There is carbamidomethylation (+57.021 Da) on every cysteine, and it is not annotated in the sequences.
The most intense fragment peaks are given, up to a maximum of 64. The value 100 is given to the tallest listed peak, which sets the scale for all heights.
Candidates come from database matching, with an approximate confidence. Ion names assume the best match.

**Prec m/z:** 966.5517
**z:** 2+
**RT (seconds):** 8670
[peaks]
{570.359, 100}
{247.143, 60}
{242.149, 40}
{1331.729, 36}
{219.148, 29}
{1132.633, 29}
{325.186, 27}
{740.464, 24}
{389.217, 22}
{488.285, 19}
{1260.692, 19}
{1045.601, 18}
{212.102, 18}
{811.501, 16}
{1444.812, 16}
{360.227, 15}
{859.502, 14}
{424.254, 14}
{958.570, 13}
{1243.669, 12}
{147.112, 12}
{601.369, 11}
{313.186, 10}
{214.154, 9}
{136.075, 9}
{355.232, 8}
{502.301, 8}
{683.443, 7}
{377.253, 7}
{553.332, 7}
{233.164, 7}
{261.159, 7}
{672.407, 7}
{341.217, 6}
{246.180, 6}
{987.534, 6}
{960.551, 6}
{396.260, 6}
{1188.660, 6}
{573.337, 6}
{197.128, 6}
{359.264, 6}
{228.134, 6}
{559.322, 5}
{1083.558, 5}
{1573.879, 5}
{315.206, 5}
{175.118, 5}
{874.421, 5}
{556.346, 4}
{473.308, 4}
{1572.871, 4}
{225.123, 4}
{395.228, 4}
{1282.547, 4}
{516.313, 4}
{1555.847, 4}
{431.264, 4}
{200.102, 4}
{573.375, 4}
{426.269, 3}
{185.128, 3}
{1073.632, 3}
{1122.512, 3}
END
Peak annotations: 147.11 y1 +K, 246.18 y2 +V, 359.26 y3 +L, 473.31 y4 +N, 570.36 y5 +P, 683.44 y6 +L, 740.46 y7 +G, 811.50 y8 +A, 958.57 y9 +F, 1045.60 y10 +S, 1132.63 y11 +S, 1260.69 y12 +Q, 1331.73 y13 +A, 1444.81 y14 +L, 1572.87 y15 +Q, 247.14 b2 +VF, 360.23 b3 +I, 488.29 b4 +Q, 601.37 b5 +L, 672.41 b6 +A, 553.33 y5-NH3, 1243.67 y12-NH3, 219.15 a2, 573.38 a5, 185.13 LA internal, 200.10 AQ internal, 212.10 PN internal, 214.15 IQ-CO internal, 228.13 NL internal, 233.16 FI-CO internal, 242.15 IQ internal, 261.16 FI internal, 313.19 QLA internal, 325.19 LPN internal, 355.23 IQL internal, 389.22 FIQ internal, 424.25 PNLV internal, 426.27 IQLA internal, 502.30 FIQL internal, 1573.88 y15 isotope
Likeliest peptide: VFIQLAQSSFAGLPNLVK (0.99)
Modified residues: none
Formula: C91H146N22O24
Theoretical neutral mass: 1931.0880 Da
Precursor mass error: +0.4 ppm
Backbone bonds with an ion: 16 of 17
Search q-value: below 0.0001
Observed mass: 1931.089 Da
Order taken from the database: V1-F2

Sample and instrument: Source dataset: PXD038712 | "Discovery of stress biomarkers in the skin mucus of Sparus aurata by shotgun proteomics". Species of origin: Sparus aurata. Experimental condition: material: skin mucus; treatment: hypoxia. enzyme=trypsin. Spectrometer: Q Exactive.